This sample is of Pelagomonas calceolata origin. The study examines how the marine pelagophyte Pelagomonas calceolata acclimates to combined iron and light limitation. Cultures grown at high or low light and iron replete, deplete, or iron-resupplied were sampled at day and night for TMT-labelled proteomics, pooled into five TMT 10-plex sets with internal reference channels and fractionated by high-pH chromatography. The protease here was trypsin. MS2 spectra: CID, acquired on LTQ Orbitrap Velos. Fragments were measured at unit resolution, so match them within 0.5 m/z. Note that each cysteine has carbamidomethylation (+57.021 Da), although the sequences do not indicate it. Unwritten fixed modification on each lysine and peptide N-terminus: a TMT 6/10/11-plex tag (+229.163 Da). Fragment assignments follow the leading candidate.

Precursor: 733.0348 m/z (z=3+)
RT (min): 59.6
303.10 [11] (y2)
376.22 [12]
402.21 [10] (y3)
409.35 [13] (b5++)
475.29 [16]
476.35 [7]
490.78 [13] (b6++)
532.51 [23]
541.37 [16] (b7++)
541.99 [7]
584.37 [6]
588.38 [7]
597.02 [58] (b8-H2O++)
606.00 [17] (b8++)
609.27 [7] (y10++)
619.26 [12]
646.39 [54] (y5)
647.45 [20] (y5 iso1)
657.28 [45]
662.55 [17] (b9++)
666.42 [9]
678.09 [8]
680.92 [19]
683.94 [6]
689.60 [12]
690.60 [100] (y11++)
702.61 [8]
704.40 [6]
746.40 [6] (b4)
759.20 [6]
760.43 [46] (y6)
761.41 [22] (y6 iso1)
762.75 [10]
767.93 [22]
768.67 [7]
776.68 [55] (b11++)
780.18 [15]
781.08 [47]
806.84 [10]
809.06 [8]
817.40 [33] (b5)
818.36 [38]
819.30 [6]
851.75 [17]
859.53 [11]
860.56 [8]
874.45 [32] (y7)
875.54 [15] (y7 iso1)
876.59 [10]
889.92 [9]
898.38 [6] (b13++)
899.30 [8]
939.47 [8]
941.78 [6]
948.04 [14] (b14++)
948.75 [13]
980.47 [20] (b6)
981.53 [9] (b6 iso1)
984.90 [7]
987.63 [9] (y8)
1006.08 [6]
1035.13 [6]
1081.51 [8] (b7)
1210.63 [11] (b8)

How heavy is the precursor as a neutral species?
Subtract 1.00728 from the m/z and multiply the result by 3: 2196.083 Da.

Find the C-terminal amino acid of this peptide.
The residue is arginine (R).

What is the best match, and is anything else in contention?
ELCNAYTELNNPFVQR, 99%

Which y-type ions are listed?
y2, y3, y5, y6, y7, y8, y10 and y11.

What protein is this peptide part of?
Lysine--tRNA ligase (PCAL00307_LOCUS8590, A0A7S3ZT54), residues 502 to 517.

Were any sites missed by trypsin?
Missed sites: 0.

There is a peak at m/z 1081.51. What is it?
For m/z 1081.51, the assignment is b7: the first 7 residues (ELCNAYT), charge 1+.